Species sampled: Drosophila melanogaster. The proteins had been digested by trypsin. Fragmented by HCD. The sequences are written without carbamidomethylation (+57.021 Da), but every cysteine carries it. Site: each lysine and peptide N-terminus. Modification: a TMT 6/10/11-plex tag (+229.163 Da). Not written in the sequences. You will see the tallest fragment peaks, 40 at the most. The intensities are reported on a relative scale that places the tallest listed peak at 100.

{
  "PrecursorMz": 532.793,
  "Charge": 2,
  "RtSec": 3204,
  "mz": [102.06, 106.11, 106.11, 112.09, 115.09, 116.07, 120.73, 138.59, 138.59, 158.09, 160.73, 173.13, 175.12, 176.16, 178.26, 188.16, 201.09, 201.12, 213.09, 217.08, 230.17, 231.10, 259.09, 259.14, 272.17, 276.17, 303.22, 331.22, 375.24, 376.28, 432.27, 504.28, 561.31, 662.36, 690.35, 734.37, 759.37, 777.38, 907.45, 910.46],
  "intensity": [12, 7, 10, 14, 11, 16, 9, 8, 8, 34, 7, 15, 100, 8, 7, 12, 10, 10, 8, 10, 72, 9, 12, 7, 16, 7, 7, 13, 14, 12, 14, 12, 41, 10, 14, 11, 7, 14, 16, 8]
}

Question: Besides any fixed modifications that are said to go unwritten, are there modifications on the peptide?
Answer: No modifications to list.

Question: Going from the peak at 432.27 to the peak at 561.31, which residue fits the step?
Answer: Here the gap is 129.04, a match for glutamate (E) with its residue mass of 129.04.

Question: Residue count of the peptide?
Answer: 7 residues.

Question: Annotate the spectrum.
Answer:
175.12	y1
375.24	y3
504.28	y4
734.37	y6
331.22	b1
432.27	b2
561.31	b3
690.35	b4
777.38	b5
158.09	y1-NH3
759.37	b5-H2O
303.22	a1
662.36	a4
173.13	int(SL-CO)
201.12	int(SL)
213.09	int(TE-H2O)
217.08	int(ES)
231.10	int(TE)
259.09	int(EE)
102.06	immonium E
112.09	immonium R-NH3
230.17	whole tag

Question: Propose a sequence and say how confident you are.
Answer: TTEESLR (confidence 99%)

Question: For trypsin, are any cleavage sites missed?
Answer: Missed sites: 0.

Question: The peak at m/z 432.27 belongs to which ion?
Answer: The m/z 432.27 peak is b2, meaning the first 2 residues (TT), charge 1+.

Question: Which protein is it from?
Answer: TAR DNA-binding protein 43 (TBPH, Q8SXP8), residues 118 to 124.